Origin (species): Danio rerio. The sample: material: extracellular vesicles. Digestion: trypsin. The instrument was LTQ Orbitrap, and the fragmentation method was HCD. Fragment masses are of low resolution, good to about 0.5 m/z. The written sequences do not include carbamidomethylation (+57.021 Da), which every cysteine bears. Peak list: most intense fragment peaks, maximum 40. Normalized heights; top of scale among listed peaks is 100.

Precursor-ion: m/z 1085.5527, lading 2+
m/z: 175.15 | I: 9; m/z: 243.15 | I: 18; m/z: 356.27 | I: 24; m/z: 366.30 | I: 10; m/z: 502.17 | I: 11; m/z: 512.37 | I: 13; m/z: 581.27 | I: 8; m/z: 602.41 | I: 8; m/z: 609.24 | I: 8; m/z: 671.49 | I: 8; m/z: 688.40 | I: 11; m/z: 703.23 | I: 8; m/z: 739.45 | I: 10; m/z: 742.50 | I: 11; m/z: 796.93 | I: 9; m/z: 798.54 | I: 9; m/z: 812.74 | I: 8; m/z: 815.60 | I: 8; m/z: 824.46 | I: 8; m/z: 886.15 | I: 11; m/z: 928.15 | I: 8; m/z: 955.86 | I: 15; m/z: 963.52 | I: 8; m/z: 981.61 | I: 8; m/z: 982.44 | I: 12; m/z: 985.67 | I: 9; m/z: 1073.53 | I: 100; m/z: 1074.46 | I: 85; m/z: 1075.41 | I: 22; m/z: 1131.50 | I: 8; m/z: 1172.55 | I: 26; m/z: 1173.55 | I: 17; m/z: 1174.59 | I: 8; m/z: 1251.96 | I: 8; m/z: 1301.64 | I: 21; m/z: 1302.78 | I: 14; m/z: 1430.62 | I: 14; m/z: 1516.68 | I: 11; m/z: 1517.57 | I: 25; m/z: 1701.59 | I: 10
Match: ELLIANSQEVPSGESNIVDR (prob. 99%)
Modifications: none
Molecular formula: C91H152N26O35
Calculated mass: 2169.0913 Da
Precursor mass error: -0.2 ppm
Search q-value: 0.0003
Residues the ladder does not order: E1-L2, I4-N6, S7-Q8, P11-E14, S15-N16, I17-D19
Peak assignments:
m/z: 175.15 | I: 9 [y1]; m/z: 243.15 | I: 18 [b2]; m/z: 356.27 | I: 24 [b3]; m/z: 366.30 | I: 10 [unassigned]; m/z: 502.17 | I: 11 [y4]; m/z: 512.37 | I: 13 [a5]; m/z: 581.27 | I: 8 [unassigned]; m/z: 602.41 | I: 8 [unassigned]; m/z: 609.24 | I: 8 [unassigned]; m/z: 671.49 | I: 8 [unassigned]; m/z: 688.40 | I: 11 [unassigned]; m/z: 703.23 | I: 8 [y6]; m/z: 739.45 | I: 10 [unassigned]; m/z: 742.50 | I: 11 [unassigned]; m/z: 796.93 | I: 9 [unassigned]; m/z: 798.54 | I: 9 [unassigned]; m/z: 812.74 | I: 8 [unassigned]; m/z: 815.60 | I: 8 [unassigned]; m/z: 824.46 | I: 8 [unassigned]; m/z: 886.15 | I: 11 [unassigned]; m/z: 928.15 | I: 8 [unassigned]; m/z: 955.86 | I: 15 [unassigned]; m/z: 963.52 | I: 8 [unassigned]; m/z: 981.61 | I: 8 [b9-NH3]; m/z: 982.44 | I: 12 [unassigned]; m/z: 985.67 | I: 9 [unassigned]; m/z: 1073.53 | I: 100 [y10]; m/z: 1074.46 | I: 85 [y10 isotope]; m/z: 1075.41 | I: 22 [unassigned]; m/z: 1131.50 | I: 8 [unassigned]; m/z: 1172.55 | I: 26 [y11]; m/z: 1173.55 | I: 17 [y11 isotope]; m/z: 1174.59 | I: 8 [unassigned]; m/z: 1251.96 | I: 8 [unassigned]; m/z: 1301.64 | I: 21 [y12]; m/z: 1302.78 | I: 14 [y12 isotope]; m/z: 1430.62 | I: 14 [unassigned]; m/z: 1516.68 | I: 11 [y14]; m/z: 1517.57 | I: 25 [unassigned]; m/z: 1701.59 | I: 10 [unassigned]